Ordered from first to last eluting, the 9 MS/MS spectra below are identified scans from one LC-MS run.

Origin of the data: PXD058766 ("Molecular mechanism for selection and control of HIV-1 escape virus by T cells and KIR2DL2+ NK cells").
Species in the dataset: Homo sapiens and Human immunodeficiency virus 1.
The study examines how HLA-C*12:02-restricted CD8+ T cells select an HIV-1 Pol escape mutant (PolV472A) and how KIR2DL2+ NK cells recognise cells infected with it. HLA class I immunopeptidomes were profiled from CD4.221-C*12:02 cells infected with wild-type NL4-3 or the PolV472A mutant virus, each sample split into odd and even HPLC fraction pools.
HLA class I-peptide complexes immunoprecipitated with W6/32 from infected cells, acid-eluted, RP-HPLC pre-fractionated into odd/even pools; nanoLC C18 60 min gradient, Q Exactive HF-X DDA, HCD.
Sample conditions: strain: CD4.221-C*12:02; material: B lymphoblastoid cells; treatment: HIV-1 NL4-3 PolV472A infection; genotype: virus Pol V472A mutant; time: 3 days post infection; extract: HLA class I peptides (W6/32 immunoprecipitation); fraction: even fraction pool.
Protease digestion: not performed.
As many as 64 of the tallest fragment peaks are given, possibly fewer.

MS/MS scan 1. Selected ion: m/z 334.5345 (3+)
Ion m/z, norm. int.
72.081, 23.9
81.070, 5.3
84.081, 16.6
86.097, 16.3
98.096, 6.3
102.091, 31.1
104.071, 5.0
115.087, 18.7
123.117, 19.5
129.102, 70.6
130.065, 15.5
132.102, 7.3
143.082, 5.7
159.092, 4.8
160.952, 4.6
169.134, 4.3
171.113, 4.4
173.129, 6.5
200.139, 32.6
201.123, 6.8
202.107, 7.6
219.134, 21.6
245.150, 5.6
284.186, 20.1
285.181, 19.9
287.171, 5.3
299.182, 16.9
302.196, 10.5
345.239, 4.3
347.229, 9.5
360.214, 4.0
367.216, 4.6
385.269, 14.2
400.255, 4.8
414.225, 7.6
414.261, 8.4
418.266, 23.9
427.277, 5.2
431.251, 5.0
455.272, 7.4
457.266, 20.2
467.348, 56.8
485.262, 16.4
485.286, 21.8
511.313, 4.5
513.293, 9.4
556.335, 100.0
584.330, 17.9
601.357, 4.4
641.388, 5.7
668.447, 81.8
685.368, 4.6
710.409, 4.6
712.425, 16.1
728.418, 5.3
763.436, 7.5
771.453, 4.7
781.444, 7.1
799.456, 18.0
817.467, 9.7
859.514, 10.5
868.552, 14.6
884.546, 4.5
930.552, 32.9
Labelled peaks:
mz,ion
132.102,y1 +L
219.134,y2 +S
347.229,y3 +K
418.266,y4 +A
859.514,y7 +RWV
930.552,y8 +A
143.082,b2 +AA
299.182,b3 +R
485.262,b4 +W
584.330,b5 +V
201.123,y2-H2O
400.255,y4-H2O
457.266,y8-NH3^2
115.087,a2
556.335,a5
287.171,int. AKS
414.225,int. ARW
485.286,int. WVAK
513.293,int. ARWV
72.081,imm(V)
84.081,imm(K-NH3)
86.097,imm(L/I)
159.092,imm(W)
Putative IDs:
1. AARWVAKSL (almost certain, 99%)
Modifications: none; Error: -0.1 ppm; Share of listed intensity explained: 42%; Measured neutral mass: 1000.582 Da

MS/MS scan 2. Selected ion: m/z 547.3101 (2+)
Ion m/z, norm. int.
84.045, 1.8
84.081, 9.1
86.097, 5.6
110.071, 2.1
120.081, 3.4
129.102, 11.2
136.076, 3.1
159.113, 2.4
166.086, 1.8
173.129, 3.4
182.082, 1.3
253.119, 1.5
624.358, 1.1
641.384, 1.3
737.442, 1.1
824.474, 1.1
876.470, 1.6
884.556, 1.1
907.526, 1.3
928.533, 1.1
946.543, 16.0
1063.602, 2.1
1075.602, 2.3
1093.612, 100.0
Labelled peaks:
mz,ion
166.086,y1 +F
253.119,y2 +S
641.384,b5
928.533,b8 +ISS
876.470,y7-NH3
624.358,b5-NH3
737.442,b6-NH3
824.474,b7-NH3
173.129,a2
1093.612,precursor
84.045,imm(Q-NH3)
86.097,imm(L/I)
120.081,imm(F)
Putative IDs:
1. SIRQRISSF (highly likely, 90%)
Modifications: none; Error: +1.5 ppm; Share of listed intensity explained: 71%; Measured neutral mass: 1092.606 Da

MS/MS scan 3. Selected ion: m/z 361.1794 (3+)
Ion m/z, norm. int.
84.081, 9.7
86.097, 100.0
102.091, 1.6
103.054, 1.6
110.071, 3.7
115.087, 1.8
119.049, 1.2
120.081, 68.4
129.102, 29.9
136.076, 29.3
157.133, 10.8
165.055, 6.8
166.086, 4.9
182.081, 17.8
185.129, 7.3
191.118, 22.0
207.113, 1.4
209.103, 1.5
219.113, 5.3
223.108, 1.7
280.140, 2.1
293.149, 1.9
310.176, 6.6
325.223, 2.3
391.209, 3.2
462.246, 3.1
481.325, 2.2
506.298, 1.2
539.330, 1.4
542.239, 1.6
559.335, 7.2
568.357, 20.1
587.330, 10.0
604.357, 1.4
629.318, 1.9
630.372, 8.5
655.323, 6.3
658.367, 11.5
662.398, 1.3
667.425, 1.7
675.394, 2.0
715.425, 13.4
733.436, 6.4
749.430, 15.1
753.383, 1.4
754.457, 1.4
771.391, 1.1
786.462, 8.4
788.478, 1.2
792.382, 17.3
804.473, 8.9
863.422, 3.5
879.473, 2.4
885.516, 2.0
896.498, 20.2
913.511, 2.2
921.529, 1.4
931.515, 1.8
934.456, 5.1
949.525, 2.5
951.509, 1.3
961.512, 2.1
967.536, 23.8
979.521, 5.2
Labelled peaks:
mz,ion
182.081,y1 +Y
542.239,y4 +RCT
655.323,y5 +L
792.382,y6 +H
863.422,y7 +A
934.456,y8 +A
219.113,b2 +FA
191.118,a2
209.103,int. AH
280.140,int. AAH
86.097,imm(L/I)
110.071,imm(H)
120.081,imm(F)
136.076,imm(Y)
Putative IDs:
1. FAAHLRCTY (almost certain, 99%)
Modifications: none; Error: -1.0 ppm; Share of listed intensity explained: 50%; Measured neutral mass: 1080.516 Da

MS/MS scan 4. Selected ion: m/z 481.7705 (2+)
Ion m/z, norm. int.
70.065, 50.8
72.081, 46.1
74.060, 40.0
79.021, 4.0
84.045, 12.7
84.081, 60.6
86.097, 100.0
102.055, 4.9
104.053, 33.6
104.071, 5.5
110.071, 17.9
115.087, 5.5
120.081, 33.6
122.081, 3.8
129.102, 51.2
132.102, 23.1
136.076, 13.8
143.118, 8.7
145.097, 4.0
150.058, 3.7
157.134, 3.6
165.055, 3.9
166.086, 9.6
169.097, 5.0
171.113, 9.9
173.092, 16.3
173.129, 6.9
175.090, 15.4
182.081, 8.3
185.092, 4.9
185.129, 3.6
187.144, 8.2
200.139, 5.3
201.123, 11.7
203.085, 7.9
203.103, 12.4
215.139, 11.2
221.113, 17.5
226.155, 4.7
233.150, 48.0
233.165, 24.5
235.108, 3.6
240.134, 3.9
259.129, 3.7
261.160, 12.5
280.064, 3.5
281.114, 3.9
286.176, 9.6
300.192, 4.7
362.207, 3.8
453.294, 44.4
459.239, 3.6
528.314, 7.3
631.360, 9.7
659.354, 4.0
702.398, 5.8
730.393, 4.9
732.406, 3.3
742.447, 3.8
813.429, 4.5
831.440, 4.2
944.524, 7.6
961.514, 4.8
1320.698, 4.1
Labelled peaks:
mz,ion
132.102,y1 +L
233.150,y2 +T
203.085,b2 +MA
459.239,b4 +KQ
659.354,b6 +SL
730.393,b7 +A
831.440,b8 +T
215.139,y2-H2O
286.176,y3-H2O
742.447,y7-H2O
813.429,b8-H2O
175.090,a2
631.360,a6
702.398,a7
74.060,imm(T)
84.045,imm(Q-NH3)
84.081,imm(K-NH3)
86.097,imm(L/I)
104.053,imm(M)
Putative IDs:
1. MAKQSLATL (almost certain, 99%)
Modifications: none; Error: -0.2 ppm; Share of listed intensity explained: 44%; Measured neutral mass: 961.526 Da

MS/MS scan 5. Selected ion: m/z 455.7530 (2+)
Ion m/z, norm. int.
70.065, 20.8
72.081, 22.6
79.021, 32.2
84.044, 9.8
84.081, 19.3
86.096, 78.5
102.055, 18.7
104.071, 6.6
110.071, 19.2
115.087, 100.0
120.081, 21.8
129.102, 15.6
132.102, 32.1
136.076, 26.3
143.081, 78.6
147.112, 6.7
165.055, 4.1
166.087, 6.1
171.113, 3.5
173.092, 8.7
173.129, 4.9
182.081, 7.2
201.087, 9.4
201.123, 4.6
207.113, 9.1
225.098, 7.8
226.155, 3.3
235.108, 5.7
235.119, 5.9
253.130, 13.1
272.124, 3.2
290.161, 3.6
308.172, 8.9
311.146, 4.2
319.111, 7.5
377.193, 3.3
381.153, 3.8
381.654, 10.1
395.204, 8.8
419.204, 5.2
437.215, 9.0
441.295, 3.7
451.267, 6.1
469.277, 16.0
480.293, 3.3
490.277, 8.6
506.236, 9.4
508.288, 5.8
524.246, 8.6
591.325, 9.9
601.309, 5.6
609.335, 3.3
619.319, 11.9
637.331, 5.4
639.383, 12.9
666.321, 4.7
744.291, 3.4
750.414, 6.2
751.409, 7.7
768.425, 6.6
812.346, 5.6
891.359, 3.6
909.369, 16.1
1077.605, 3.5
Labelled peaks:
mz,ion
132.102,y1 +L
469.277,y4 +HSL
639.383,y6 +GI
768.425,y7 +E
143.081,b2 +AA
272.124,b3 +E
666.321,b7
451.267,y4-H2O
750.414,y7-H2O
115.087,a2
171.113,int. GI
173.092,int. AE-CO
173.129,int. SL-CO
201.087,int. AE
201.123,int. SL
225.098,int. HS
308.172,int. GIH
395.204,int. GIHS
437.215,int. EGIH
84.044,imm(E-H2O)
86.096,imm(L/I)
102.055,imm(E)
110.071,imm(H)
Putative IDs:
1. AAEGIHSLL (almost certain, 99%)
Modifications: none; Error: -0.6 ppm; Share of listed intensity explained: 55%; Measured neutral mass: 909.491 Da

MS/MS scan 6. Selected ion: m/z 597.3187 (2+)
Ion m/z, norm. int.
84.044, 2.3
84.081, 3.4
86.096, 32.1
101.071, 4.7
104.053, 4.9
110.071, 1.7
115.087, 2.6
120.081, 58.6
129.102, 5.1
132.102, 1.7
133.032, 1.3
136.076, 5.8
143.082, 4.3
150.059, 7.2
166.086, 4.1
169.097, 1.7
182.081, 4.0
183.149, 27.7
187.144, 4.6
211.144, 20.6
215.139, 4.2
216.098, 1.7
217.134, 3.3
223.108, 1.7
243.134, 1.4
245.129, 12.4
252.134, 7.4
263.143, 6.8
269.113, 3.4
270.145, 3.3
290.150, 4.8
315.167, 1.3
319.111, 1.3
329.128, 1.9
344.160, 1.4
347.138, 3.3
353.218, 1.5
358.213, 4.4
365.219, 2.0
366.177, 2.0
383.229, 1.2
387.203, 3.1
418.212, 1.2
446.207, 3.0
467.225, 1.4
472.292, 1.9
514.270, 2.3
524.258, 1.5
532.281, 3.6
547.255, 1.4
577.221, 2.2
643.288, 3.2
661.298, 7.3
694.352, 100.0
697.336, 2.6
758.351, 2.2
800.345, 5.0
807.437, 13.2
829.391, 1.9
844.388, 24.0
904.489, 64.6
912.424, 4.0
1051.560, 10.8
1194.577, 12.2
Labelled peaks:
mz,ion
166.086,y1 +F
694.352,y6
807.437,y7 +L
904.489,y8 +P
1051.560,y9 +F
143.082,b2 +AA
290.150,b3 +F
387.203,b4 +P
115.087,a2
183.149,int. PL-CO
211.144,int. PL
217.134,int. FP-CO
245.129,int. FP
358.213,int. FPL
86.096,imm(L/I)
120.081,imm(F)
Putative IDs:
1. AAFPLPSRTSF (almost certain, 99%)
Modifications: none; Error: -1.0 ppm; Share of listed intensity explained: 68%; Measured neutral mass: 1192.623 Da

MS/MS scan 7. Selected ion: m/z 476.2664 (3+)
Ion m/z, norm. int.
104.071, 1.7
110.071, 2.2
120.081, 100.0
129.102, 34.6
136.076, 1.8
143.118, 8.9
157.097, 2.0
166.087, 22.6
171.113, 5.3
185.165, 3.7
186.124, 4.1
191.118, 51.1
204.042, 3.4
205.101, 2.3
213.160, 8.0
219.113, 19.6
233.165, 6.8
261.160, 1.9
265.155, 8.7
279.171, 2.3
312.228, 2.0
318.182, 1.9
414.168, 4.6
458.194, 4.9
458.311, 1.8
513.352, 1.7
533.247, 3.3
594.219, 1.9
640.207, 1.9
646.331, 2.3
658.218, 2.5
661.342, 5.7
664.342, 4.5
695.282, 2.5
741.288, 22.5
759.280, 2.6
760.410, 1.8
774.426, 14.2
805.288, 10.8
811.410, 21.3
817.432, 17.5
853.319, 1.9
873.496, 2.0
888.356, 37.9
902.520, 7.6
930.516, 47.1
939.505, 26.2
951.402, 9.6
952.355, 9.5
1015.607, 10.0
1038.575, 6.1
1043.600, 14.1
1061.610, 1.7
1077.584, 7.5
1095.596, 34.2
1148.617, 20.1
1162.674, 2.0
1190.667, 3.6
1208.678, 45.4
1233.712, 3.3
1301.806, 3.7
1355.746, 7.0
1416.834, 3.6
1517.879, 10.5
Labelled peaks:
mz,ion
166.087,y1 +F
279.171,y2 +L
664.342,y5 +RND
811.410,y6 +F
939.505,y7 +K
1038.575,y8 +V
1095.596,y9 +G
1208.678,y10 +I
1355.746,y11 +F
219.113,b2 +AF
1148.617,b10
261.160,y2-H2O
646.331,y5-H2O
1077.584,y9-H2O
1190.667,y10-H2O
902.520,b8-NH3
191.118,a2
129.102,int. GV-CO
143.118,int. IG-CO
157.097,int. GV
171.113,int. IG
318.182,int. FIG
533.247,int. FRND
120.081,imm(F)
Putative IDs:
1. AFIGVKFRNDLF (almost certain, 99%)
Modifications: none; Error: +0.4 ppm; Share of listed intensity explained: 60%; Measured neutral mass: 1425.777 Da

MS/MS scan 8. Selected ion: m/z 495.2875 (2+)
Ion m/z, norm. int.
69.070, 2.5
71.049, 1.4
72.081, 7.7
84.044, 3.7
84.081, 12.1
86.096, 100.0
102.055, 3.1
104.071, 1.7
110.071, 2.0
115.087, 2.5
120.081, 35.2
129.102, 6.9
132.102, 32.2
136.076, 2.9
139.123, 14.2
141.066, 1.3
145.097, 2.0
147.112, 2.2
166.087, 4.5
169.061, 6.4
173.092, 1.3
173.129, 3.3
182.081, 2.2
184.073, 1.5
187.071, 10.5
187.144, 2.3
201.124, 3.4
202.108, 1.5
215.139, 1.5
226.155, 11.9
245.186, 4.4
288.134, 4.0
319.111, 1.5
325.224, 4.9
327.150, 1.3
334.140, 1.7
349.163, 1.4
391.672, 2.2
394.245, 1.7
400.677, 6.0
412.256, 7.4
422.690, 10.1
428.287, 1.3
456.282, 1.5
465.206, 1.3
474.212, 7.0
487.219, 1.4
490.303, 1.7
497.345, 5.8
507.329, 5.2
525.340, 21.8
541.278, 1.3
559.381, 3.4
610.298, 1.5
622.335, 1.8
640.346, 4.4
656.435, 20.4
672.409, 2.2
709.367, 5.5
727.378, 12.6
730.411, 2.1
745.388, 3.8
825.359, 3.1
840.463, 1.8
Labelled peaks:
mz,ion
132.102,y1 +L
245.186,y2 +I
559.381,y5 +KVS
656.435,y6 +P
187.071,b2 +EG
334.140,b3 +F
745.388,b7
169.061,b2-H2O
541.278,b5-H2O
640.346,b6-H2O
727.378,b7-H2O
840.463,b8-H2O
102.055,a1
173.129,int. SI-CO
201.124,int. SI
226.155,int. PK
325.224,int. PKV
412.256,int. PKVS
428.287,int. KVSI
525.340,int. PKVSI
72.081,imm(V)
84.044,imm(E-H2O)
84.081,imm(K-NH3)
86.096,imm(L/I)
120.081,imm(F)
Putative IDs:
1. EGFPKVSIL (almost certain, 99%)
Modifications: none; Error: +1.1 ppm; Share of listed intensity explained: 72%; Measured neutral mass: 988.560 Da

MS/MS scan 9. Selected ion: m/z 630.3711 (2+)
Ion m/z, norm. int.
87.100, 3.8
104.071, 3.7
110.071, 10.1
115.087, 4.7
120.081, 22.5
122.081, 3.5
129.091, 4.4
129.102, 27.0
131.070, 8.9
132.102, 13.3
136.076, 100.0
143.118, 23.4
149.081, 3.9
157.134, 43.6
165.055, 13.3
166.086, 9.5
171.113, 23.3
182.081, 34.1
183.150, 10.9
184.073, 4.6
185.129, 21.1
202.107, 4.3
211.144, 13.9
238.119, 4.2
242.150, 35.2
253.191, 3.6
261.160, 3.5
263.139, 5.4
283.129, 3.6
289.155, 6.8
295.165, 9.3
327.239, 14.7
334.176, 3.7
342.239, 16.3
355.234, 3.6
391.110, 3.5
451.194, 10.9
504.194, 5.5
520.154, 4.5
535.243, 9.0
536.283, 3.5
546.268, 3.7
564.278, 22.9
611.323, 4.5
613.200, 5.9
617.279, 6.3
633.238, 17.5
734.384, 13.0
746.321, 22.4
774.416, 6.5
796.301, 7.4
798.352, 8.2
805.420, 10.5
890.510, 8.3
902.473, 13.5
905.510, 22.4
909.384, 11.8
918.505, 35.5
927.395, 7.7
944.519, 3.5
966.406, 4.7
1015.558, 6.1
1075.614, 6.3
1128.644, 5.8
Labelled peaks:
mz,ion
132.102,y1 +I
342.239,y3 +PL
905.510,y8
1075.614,y10 +GL
185.129,b2 +AI
242.150,b3 +G
355.234,b4 +L
805.420,b8
918.505,b9 +L
1015.558,b10 +P
1128.644,b11 +L
157.134,a2
327.239,a4
890.510,a9
451.194,int. PTHD
564.278,int. PTHDL
110.071,imm(H)
Putative IDs:
1. AIGLPTHDLPLI (almost certain, 99%)
Modifications: none; Error: -0.7 ppm; Share of listed intensity explained: 35%; Measured neutral mass: 1258.728 Da